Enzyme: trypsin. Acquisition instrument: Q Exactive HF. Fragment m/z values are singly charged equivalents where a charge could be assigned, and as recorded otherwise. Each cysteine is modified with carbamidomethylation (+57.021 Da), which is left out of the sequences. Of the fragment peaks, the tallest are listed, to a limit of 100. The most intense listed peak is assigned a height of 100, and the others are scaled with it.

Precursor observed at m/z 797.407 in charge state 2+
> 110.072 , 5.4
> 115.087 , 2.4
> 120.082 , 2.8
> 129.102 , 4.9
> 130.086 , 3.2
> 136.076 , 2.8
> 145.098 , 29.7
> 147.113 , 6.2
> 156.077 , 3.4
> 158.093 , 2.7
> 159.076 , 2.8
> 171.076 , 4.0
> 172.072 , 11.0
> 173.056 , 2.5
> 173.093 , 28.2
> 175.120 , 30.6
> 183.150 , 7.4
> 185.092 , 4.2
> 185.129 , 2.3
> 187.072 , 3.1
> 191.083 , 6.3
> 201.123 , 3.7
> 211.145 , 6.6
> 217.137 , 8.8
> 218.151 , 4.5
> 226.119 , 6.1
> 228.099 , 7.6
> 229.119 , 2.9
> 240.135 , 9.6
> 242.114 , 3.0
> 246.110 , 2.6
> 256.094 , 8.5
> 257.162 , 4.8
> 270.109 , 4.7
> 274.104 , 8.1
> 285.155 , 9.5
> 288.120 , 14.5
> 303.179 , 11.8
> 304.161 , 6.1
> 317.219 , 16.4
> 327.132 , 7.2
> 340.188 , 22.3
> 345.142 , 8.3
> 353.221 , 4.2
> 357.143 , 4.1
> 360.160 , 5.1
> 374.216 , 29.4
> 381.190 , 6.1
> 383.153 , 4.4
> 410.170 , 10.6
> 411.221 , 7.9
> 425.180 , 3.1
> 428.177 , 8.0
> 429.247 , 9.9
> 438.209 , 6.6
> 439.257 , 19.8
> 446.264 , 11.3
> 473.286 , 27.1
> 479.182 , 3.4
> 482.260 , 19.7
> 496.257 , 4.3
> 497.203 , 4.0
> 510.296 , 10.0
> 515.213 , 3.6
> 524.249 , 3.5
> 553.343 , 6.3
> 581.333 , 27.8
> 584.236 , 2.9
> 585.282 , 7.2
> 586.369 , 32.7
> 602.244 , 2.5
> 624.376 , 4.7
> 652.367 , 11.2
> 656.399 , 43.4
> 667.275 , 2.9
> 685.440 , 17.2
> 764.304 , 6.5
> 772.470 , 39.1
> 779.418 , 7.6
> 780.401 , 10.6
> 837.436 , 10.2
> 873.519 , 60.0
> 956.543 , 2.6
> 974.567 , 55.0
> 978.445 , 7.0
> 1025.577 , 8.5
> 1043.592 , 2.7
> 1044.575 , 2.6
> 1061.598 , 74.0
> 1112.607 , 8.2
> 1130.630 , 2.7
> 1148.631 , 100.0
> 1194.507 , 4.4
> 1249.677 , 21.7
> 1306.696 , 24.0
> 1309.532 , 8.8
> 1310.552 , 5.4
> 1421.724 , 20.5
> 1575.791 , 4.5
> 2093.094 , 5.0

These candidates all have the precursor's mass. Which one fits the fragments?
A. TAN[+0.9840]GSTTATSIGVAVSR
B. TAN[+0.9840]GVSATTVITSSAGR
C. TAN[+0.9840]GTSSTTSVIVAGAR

TAN[+0.9840]GTSSTTSVIVAGAR, labeled C. Compare the matched b and y ions: 8 for A, 8 for B and 17 for C.

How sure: very high, 99%
Marked peaks:
145.098,a2
158.093,y1-NH3
159.076,internal-GT
173.056,internal-N[+0.9840]G
173.093,b2
175.120,y1
187.072,internal-AN[+0.9840]
228.099,internal-GTS-H2O
246.110,internal-GTS
256.094,internal-N[+0.9840]GT-H2O
270.109,b3-H2O
274.104,internal-N[+0.9840]GT
288.120,b3
303.179,y3
327.132,b4-H2O
345.142,b4
374.216,y4
428.177,b5-H2O
473.286,y5
515.213,b6-H2O
586.369,y6
602.244,b7-H2O
685.440,y7
772.470,y8
873.519,y9
974.567,y10
1043.592,y11-H2O
1044.575,y11-NH3
1061.598,y11
1130.630,y12-H2O
1148.631,y12
1249.677,y13
1306.696,y14
1421.724,y15